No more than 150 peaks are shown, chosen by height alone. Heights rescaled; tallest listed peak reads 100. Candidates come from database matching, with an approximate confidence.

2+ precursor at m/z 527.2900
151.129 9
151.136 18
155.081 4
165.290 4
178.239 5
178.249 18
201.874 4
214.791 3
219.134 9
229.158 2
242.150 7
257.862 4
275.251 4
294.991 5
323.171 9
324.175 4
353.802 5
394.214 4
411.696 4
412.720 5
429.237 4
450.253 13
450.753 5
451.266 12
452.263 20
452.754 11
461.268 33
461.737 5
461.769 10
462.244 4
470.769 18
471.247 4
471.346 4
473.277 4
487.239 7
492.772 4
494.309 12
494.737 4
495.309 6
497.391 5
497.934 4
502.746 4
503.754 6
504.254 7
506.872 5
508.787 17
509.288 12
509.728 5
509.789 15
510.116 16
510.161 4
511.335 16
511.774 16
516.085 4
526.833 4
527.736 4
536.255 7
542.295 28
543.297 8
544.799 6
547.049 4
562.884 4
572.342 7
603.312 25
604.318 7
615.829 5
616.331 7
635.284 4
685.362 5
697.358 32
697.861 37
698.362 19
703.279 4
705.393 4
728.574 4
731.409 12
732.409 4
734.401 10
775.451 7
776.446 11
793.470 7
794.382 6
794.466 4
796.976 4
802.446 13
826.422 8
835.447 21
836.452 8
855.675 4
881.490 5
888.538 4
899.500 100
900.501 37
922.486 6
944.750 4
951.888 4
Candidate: GPPAKPWTSL, 0.99
Modified residues: none | Calculated monoisotopic mass: 1052.5655 Da | Precursor error: -0.0 ppm | From protein: Katanin-interacting protein (KATNIP, O60303) | Observed mass: 1052.565 Da | Order not fixed by the main ion series: G1-P2, P6-W7
Marked peaks: 155.081 b2; 219.134 y2; 323.171 b4; 324.175 b4 M+1; 450.253 y8²⁺; 450.753 y8²⁺ M+1; 451.266 b5; 603.312 y5; 604.318 y5 M+1; 731.409 y6; 732.409 y6 M+1; 734.401 b7; 802.446 y7; 835.447 b8; 836.452 b8 M+1; 881.490 y8-H2O; 899.500 y8; 900.501 y8 M+1; 922.486 b9

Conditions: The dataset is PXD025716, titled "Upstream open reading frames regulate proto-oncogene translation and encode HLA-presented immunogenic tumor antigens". The sample originates from Homo sapiens. HLA class I immunoaffinity purification with pan-HLA antibody W6/32 from CD34-enriched progenitor cells; peptides separated on 25 cm PepMap nano-LC column, 90 min gradient, Orbitrap Fusion Lumos, data-dependent top-speed CID, m/z 400–650. The sample: material: CD34-enriched hematopoietic progenitor cells from mobilized blood; clinical group: benign (no hematological malignancy); extract: HLA class I peptides (W6/32 immunoaffinity); method: nano-LC-MS/MS, Orbitrap Fusion Lumos, CID, positive. No enzymatic digestion preceded the measurement of these peptides. Fragmentation type: CID.